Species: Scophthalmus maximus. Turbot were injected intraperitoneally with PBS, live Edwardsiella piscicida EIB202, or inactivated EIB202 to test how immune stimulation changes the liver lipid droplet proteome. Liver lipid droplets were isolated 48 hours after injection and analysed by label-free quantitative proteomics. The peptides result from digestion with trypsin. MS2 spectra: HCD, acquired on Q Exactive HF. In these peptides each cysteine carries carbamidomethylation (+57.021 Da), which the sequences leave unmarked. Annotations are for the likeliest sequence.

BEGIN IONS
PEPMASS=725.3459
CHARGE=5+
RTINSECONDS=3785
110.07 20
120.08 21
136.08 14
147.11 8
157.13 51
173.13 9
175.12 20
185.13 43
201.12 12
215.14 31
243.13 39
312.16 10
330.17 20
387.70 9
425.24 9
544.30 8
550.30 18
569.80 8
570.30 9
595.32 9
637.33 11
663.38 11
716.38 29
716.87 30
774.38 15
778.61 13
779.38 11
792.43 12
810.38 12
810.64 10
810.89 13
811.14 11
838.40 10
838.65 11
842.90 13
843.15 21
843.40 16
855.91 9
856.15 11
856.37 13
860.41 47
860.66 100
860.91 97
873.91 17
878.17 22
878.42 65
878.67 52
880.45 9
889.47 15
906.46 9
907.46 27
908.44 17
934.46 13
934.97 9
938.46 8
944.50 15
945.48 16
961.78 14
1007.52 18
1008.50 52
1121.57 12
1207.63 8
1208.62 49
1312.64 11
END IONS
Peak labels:
- H immonium, 110.07
- F immonium, 120.08
- Y immonium, 136.08
- a2, 157.13
- y1, 175.12
- b2, 185.13
- y6++, 387.70
- y5, 637.33
- y6, 774.38
- y17++, 934.46
- y8, 944.50
Ranking:
#1 LAAEENLCHSFQAFHSSYSDTGLLGIHFVTDR (low)
Looks chimeric with: LESLTDEINFLR, charge 2, m/z 725.38; its peaks: b2 243.13, b3 330.17, b5 544.30, y8 1007.52, y10 1207.63